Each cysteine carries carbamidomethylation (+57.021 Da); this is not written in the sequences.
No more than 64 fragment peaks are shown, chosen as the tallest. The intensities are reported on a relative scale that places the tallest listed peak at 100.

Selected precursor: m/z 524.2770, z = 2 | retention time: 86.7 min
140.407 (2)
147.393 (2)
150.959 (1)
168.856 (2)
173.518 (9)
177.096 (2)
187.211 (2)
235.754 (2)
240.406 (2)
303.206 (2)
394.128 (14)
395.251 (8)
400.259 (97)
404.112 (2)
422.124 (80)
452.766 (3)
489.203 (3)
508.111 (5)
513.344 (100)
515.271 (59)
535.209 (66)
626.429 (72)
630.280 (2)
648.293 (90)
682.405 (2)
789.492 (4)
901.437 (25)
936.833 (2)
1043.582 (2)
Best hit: [+27.9949]-DDYLLPGVK (fairly high, 90%)
Modified residues: formylation on the N-terminus
Formula: C48H74N10O16
Bond coverage: 7 of 8
Protein match: Metabotropic glutamate receptor 3 (GRM3, Q14832)
Residues: 82-90
Species: Homo sapiens
Labelled peaks: y3 = 303.206, a3 = 394.128, y7(2+) = 395.251, y4 = 400.259, b3-18 = 404.112, b3 = 422.124, y8(2+) = 452.766, y5 = 513.344, parent-18(2+) = 515.271, b4 = 535.209, y6 = 626.429, b5-18 = 630.280, b5 = 648.293, y7 = 789.492, b8 = 901.437

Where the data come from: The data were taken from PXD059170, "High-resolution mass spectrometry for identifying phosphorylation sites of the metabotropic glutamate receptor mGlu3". The sample originates from Homo sapiens. Conditions of this sample: strain: HEK293F; material: purified mGlu3-beta-arrestin1-scFv30 protein complex; genotype: co-expression of FLAG-mGlu3, beta-arrestin1-scFv30 and GRK2; medium: SMM293-TII expression medium; time: 48 h post-transfection; extract: Fe-NTA phosphopeptide enrichment of tryptic digest. The proteins underwent trypsin digestion. Spectra were recorded on Orbitrap Fusion using CID fragmentation.